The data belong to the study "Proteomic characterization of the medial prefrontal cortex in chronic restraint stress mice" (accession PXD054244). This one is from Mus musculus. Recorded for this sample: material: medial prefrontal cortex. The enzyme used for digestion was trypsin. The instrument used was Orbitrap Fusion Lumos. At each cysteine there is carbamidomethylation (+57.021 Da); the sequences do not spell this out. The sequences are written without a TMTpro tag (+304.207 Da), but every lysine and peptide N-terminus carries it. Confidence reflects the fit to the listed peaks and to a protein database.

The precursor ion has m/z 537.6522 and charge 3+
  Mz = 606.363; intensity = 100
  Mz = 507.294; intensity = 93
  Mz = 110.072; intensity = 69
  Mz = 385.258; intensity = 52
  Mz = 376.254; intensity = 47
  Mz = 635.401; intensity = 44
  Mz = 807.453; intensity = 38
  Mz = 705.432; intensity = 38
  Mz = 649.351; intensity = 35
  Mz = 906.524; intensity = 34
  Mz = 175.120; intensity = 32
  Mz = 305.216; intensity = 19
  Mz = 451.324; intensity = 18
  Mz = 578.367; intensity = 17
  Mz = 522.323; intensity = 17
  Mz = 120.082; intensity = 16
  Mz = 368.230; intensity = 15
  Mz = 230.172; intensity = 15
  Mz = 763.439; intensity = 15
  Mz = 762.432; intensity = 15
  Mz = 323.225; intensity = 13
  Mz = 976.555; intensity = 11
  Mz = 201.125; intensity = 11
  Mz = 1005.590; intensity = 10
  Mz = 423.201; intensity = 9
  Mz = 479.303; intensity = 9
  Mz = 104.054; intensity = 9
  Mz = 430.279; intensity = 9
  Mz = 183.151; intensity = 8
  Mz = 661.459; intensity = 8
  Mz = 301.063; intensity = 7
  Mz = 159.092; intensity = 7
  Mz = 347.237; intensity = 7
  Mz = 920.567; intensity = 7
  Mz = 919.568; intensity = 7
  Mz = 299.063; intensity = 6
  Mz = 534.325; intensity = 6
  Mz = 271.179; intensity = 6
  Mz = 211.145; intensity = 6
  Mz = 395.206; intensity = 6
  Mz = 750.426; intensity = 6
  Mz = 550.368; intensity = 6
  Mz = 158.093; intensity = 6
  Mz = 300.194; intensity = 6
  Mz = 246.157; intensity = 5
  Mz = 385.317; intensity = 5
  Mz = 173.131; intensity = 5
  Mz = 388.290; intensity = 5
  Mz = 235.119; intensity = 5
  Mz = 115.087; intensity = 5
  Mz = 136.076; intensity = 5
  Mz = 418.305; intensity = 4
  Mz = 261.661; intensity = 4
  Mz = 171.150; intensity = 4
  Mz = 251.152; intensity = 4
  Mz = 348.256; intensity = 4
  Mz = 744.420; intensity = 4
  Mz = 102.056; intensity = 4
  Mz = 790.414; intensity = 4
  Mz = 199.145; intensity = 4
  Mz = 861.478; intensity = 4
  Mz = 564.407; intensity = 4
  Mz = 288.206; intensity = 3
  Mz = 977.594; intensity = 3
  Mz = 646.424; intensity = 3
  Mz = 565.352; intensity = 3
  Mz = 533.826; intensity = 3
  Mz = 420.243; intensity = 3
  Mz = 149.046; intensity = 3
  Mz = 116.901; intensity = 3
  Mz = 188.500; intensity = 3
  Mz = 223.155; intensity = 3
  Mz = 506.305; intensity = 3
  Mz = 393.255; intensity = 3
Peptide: AMVVVGDLHPLR 99%
Modified residues: only the fixed ones
Formula: C66[13C]7H124N18[15N]2O18S
Precursor error: +3.0 ppm
Explained intensity: 70%
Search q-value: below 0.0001
Taxon: Mus musculus
Ions assigned: 606.363 -> b3, 507.294 -> b2, 110.072 -> immonium H, 385.258 -> y3, 376.254 -> b1, 635.401 -> y5, 807.453 -> y7, 705.432 -> b4, 906.524 -> y8, 175.120 -> y1, 305.216 -> cleaved tag, 578.367 -> a3, 522.323 -> y4, 368.230 -> y3-NH3, 976.555 -> b7, 1005.590 -> y9, 423.201 -> internal GDLH, 479.303 -> a2, 104.054 -> immonium M, 183.151 -> internal PL-CO, 271.179 -> y2-NH3, 211.145 -> internal PL, 750.426 -> y6, 158.093 -> y1-NH3, 235.119 -> internal HP, 261.661 -> y4^2, 171.150 -> internal VV-CO, 251.152 -> internal LH, 348.256 -> a1, 199.145 -> internal VV, 288.206 -> y2, 223.155 -> internal LH-CO